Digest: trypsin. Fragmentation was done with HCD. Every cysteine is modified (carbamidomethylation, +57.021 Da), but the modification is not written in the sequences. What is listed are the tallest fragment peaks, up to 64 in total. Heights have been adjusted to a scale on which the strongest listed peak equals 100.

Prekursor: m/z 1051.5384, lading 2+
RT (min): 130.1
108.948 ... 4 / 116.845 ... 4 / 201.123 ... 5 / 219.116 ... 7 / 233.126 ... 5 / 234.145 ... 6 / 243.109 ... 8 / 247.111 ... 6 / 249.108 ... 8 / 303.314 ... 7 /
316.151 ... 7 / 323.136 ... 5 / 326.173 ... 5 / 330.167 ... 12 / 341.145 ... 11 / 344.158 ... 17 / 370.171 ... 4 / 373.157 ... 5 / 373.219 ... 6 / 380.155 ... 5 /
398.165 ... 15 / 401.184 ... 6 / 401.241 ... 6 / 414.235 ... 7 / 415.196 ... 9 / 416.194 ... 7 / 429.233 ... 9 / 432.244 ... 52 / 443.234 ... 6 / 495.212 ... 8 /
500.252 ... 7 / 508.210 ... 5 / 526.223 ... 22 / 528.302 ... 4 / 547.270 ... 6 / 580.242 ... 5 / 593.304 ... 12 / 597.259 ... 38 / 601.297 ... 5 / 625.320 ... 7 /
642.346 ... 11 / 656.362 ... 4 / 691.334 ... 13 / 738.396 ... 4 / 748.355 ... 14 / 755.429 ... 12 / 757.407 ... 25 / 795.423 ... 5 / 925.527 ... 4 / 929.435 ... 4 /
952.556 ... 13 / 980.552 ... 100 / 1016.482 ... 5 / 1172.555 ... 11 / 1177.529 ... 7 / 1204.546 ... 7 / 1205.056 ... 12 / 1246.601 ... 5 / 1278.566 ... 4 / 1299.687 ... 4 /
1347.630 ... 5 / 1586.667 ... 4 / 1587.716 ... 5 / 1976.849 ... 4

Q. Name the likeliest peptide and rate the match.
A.
1. ITDVVNIGIGGSDLGPVM[+15.9949]VTE (confidence 0.99)

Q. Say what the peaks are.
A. 249.108 = y_2; 330.167 = b_3; 401.241 = a_4; 429.233 = b_4; 495.212 = y_4; 528.302 = b_5; 625.320 = b_6-NH3; 642.346 = b_6; 691.334 = y_6; 738.396 = b_7-NH3; 748.355 = y_7; 755.429 = b_7; 795.423 = b_8-NH3; 925.527 = b_9; 1177.529 = y_12

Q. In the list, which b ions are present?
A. b3, b4, b5, b6, b7 and b9.